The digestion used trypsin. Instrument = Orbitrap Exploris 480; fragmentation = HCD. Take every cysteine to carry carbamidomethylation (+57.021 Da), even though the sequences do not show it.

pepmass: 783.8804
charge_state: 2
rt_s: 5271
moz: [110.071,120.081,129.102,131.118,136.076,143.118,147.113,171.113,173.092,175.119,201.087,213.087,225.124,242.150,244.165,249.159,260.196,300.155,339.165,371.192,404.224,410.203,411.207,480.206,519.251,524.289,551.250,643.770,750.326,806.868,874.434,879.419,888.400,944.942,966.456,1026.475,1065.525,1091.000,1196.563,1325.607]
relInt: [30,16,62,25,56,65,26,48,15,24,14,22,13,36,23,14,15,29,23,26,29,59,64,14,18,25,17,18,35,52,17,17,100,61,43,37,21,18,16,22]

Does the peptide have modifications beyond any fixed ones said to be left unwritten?
No, nothing to report.

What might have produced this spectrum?
1. LQEMVSSIQASMDK [99%]

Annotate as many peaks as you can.
147.113 [y1], 480.206 [y4], 551.250 [y5], 879.419 [y8], 966.456 [y9], 1065.525 [y10], 1196.563 [y11], 1325.607 [y12], 242.150 [b2], 371.192 [b3], 129.102 [y1-18], 225.124 [b2-17]

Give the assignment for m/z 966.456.
The peak at m/z 966.456 is assigned to y9, which represents the last 9 residues (SSIQASMDK), charge 1+.